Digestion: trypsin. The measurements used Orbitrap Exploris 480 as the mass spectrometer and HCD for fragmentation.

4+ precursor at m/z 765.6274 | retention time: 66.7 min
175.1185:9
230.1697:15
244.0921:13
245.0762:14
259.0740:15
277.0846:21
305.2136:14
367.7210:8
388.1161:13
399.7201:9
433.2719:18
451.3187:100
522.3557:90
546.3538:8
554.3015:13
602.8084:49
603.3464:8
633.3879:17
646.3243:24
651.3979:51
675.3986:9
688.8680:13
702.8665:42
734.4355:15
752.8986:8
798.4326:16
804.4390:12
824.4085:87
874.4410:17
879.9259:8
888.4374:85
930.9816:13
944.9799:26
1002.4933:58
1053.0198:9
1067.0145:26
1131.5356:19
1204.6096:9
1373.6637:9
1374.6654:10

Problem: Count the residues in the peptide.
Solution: A total of 20 residues.

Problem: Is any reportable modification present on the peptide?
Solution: Yes. Modification list: a TMTpro tag on the N-terminus, deamidation on N7, oxidation on M17 and a TMTpro tag on K20.

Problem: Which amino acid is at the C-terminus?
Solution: K, lysine.

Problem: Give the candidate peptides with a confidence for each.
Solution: [TMTpro]-QLEEERN[Deamidated]SLQDQLDEEM[Oxidation]EAK[TMTpro]
Est. probability: 98%

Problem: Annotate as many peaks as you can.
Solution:
| m/z | ion |
|---|---|
| 451.3187 | y1 |
| 522.3557 | y2 |
| 824.4085 | b11++ |
| 888.4374 | b12++ |
| 1002.4933 | b14++ |
| 651.3979 | y3 |
| 602.8084 | b7++ |
| 702.8665 | b9++ |
| 944.9799 | b13++ |
| 1067.0145 | b15++ |
| 646.3243 | b8++ |
| 277.0846 | internal EM[Oxidation] |
| 1131.5356 | b16++ |
| 433.2719 | b1 |
| 633.3879 | y3-H2O |
| 798.4326 | y4 |
| 259.0740 | internal EM[Oxidation]-H2O |
| 734.4355 | y4-CH4SO |
| 305.2136 | whole tag |
| 245.0762 | internal DE |
| 244.0921 | internal QD |
| 804.4390 | b4 |
| 1204.6096 | b7 |
| 399.7201 | y4++ |
| 675.3986 | b3 |
| 879.9259 | b12-NH3++ |
| 367.7210 | y4-CH4SO++ |
| 546.3538 | b2 |

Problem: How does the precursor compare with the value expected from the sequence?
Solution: The calculated m/z comes out at 765.6297, for an error of -3.0 ppm.

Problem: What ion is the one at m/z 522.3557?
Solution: At m/z 522.3557 the ion is y2, which denotes the last 2 residues (AK), charge 1+.

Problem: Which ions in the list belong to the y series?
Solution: y1, y2, y3 and y4.

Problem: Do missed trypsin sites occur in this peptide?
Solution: 1 found, after R6.